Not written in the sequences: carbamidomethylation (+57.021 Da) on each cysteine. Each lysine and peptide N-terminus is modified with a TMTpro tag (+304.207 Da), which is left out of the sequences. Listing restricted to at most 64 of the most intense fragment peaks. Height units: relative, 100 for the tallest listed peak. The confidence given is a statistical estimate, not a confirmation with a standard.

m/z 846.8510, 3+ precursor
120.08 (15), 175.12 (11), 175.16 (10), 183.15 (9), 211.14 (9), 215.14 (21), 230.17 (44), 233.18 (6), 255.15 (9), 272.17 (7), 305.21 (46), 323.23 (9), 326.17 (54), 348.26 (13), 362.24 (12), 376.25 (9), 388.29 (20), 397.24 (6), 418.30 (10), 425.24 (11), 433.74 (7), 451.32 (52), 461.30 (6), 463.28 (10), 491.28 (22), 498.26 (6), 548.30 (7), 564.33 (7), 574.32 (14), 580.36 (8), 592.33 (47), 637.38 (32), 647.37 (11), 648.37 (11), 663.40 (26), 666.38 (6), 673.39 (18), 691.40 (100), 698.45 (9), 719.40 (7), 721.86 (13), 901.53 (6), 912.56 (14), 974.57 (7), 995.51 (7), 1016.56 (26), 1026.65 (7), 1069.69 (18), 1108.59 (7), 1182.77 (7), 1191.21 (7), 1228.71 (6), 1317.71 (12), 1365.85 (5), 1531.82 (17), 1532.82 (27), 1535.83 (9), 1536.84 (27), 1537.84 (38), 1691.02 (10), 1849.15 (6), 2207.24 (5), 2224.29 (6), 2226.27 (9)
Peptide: GETVPLDVLQIKGEK, probability 0.99
PTMs: only the fixed ones
Precursor mass error: +2.4 ppm
Bond coverage: 12 of 14
Identified fragments: cleaved tag = 305.21 | internal-PLD = 326.17 | b(1) = 362.24 | internal-VPLD = 425.24 | y(1) = 451.32 | a(2) = 463.28 | b(2) = 491.28 | a(3) = 564.33 | b(3)-H2O = 574.32 | y(2) = 580.36 | b(3) = 592.33 | y(3) = 637.38 | a(4) = 663.40 | internal-PLDVLQ = 666.38 | b(4)-H2O = 673.39 | b(4) = 691.40 | b(6) = 901.53 | b(7) = 1016.56 | y(4) = 1069.69 | y(5) = 1182.77 | b(9) = 1228.71
Likely interfering peptide: ASGQAFELILSPR (2+), giving y(1) = 175.12 | y(2) = 272.17 | b(4) = 648.37 | y(6) = 698.45 | b(5) = 719.40 | y(8) = 974.57 | b(7) = 995.51 | b(8) = 1108.59 | y(12) = 1317.71

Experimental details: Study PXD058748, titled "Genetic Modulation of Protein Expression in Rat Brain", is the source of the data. The specimen is from Rattus norvegicus. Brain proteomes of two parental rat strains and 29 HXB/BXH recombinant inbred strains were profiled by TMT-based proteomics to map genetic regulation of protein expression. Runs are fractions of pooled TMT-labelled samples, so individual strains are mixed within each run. Recorded for this sample: material: whole brain. Protein digestion was performed with trypsin. How were the spectra acquired? On Orbitrap Fusion, using HCD.